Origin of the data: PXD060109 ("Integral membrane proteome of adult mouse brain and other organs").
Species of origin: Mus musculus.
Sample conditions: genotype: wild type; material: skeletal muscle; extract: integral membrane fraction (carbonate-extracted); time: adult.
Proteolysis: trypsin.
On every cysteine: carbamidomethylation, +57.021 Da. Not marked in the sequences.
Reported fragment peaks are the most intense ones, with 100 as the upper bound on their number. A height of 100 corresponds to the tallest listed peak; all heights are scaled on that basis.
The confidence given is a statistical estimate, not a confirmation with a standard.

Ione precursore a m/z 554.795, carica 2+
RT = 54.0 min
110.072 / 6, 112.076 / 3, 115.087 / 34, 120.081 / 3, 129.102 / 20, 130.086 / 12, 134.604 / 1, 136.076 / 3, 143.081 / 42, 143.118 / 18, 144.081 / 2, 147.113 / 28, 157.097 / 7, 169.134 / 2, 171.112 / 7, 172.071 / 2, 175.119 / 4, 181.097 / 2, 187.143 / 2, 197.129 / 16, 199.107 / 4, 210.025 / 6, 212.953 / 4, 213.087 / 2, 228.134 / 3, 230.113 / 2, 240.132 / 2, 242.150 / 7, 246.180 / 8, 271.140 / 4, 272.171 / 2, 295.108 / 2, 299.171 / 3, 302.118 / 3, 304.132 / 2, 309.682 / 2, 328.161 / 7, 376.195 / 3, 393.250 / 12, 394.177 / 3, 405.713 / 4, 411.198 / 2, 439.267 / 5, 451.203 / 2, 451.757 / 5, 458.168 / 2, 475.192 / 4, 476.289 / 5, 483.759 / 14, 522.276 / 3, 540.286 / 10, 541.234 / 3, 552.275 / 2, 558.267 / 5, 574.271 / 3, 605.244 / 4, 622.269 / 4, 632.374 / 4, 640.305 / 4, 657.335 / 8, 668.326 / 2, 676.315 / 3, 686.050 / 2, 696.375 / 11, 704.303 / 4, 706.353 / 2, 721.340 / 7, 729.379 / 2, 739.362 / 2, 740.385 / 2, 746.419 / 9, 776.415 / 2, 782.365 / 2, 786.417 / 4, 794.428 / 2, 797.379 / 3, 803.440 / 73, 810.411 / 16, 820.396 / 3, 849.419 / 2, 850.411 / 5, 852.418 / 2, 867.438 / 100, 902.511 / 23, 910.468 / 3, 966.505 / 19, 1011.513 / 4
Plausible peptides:
1. AAVGNK[+27.9949]M[+15.9949]FVK, probable, 90%
Theoretical neutral mass: 1107.5747 Da
Matched intensity: 76%
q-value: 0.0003
Protein: Sarcoplasmic/endoplasmic reticulum calcium ATPase 1 (Atp2a1, Q8R429)
Protein's organism: Mus musculus
Order taken from the database: none
Assigned peaks: 147.113 y1; 246.180 y2; 393.250 y3; 540.286 y4; 696.375 y5; 810.411 y6; 405.713 y6^2+; 867.438 y7; 966.505 y8; 483.759 y8^2+; 143.081 b2; 242.150 b3; 299.171 b4; 129.102 y1-H2O; 130.086 y1-NH3; 476.289 y4-CH4SO; 522.276 y4-H2O; 632.374 y5-CH4SO; 746.419 y6-CH4SO; 803.440 y7-CH4SO; 850.411 y7-NH3; 902.511 y8-CH4SO; 451.757 y8-CH4SO^2+; 552.275 b6-NH3; 115.087 a2; 143.118 int(AV-CO); 157.097 int(VG); 171.112 int(AV); 172.071 int(GN); 228.134 int(AVG); 271.140 int(NK[+27.9949]); 295.108 int(M[+15.9949]F); 304.132 int(K[+27.9949]M[+15.9949]); 328.161 int(GNK[+27.9949]); 394.177 int(M[+15.9949]FV); 451.203 int(K[+27.9949]M[+15.9949]F); 120.081 F immonium